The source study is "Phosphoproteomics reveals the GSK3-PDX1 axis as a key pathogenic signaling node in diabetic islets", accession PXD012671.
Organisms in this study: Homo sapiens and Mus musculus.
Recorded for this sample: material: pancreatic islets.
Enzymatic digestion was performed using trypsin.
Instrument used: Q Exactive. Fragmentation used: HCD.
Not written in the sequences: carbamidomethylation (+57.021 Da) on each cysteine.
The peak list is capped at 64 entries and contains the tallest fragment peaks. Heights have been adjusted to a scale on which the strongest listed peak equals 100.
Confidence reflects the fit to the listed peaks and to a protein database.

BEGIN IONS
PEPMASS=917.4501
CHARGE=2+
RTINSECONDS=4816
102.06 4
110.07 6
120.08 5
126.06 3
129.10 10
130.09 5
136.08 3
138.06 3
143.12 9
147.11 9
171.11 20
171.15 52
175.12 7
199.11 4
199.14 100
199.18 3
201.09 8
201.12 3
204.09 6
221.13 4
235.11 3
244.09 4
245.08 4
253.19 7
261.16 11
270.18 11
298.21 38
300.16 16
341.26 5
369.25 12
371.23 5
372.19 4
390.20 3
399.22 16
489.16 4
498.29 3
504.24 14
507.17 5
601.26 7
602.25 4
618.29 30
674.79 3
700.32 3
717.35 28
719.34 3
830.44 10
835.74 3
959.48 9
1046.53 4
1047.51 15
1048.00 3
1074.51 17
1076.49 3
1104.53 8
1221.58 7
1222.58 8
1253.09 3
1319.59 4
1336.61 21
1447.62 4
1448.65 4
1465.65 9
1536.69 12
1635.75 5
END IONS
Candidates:
- VVVAEN[Deamidated]FDEIVNNENK	firm
Modified residues: deamidation on N6
Calculated mass: 1832.8792 Da
Share of listed intensity explained: 83%
Backbone bonds with an ion: 14 of 15
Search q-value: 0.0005
From protein: Protein disulfide-isomerase A3 (PDIA3, P30101)
Position in protein: 380-395
Precursor neutral mass: 1832.886 Da
Order not fixed by the main ion series: none
Ions assigned: 147.11 -> y1+ +K, 261.16 -> y2+ +N, 390.20 -> y3+ +E, 504.24 -> y4+ +N, 618.29 -> y5+ +N, 717.35 -> y6+ +V, 830.44 -> y7+ +I, 959.48 -> y8+ +E, 1074.51 -> y9+ +D, 1221.58 -> y10+ +F, 1336.61 -> y11+ +N[Deamidated], 1465.65 -> y12+ +E, 1536.69 -> y13+ +A, 1635.75 -> y14+ +V, 199.14 -> b2+ +VV, 298.21 -> b3+ +V, 369.25 -> b4+ +A, 498.29 -> b5+ +E, 129.10 -> y1-H2O+, 130.09 -> y1-NH3+, 372.19 -> y3-H2O+, 601.26 -> y5-NH3+, 700.32 -> y6-NH3+, 1319.59 -> y11-NH3+, 1447.62 -> y12-H2O+, 171.15 -> a2+, 341.26 -> a4+, 143.12 -> internal VA-CO, 171.11 -> internal VA, 201.09 -> internal AE, 244.09 -> internal NE, 245.08 -> internal EN[Deamidated], 270.18 -> internal VVA, 300.16 -> internal VAE, 399.22 -> internal VVAE, 507.17 -> internal EN[Deamidated]FD, 102.06 -> imm. E, 120.08 -> imm. F, 1222.58 -> y10+ 13C